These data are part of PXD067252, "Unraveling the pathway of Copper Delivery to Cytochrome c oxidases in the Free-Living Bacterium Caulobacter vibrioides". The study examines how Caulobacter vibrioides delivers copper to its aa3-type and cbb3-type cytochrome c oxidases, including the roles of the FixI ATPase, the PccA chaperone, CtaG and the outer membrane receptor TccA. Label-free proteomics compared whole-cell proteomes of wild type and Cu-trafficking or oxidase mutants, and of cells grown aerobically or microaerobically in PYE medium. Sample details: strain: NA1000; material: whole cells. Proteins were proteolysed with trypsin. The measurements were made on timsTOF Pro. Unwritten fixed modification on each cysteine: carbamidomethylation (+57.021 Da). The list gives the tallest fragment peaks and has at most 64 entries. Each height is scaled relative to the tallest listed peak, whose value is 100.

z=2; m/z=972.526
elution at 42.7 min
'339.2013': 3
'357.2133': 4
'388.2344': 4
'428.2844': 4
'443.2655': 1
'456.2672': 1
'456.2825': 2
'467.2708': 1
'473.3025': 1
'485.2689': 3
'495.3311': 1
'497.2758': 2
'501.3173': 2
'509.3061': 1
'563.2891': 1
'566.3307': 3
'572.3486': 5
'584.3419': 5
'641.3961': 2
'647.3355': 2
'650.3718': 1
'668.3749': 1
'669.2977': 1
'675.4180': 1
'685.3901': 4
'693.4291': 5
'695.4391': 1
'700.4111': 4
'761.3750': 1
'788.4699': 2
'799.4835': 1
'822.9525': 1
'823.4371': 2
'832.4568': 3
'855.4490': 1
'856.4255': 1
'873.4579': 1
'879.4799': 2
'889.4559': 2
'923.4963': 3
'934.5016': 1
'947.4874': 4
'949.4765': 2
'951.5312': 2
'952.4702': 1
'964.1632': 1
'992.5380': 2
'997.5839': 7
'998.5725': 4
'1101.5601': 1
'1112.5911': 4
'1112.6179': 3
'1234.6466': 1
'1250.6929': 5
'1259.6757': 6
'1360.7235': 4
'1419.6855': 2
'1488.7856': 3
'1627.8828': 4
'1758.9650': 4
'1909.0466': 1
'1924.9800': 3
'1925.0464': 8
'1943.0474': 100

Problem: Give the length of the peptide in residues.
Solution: Residue count: 18.

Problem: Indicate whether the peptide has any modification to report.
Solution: No modification to report.

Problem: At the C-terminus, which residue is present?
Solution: R = arginine.

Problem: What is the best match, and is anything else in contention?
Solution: VSLGVQTFDPTVQALVNR - firm

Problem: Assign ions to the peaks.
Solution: b4-H2O at 339.2013; b4 at 357.2133; y3 at 388.2344; b5 at 456.2825; internal-PTVQA at 497.2758; y4 at 501.3173; b6-H2O at 566.3307; y5 at 572.3486; b6 at 584.3419; b7 at 685.3901; y6 at 700.4111; y7 at 799.4835; y15++ at 822.9525; b8 at 832.4568; y16++ at 879.4799; b9 at 947.4874; y9 at 997.5839; y10 at 1112.6179; y11 at 1259.6757; y12 at 1360.7235; y13 at 1488.7856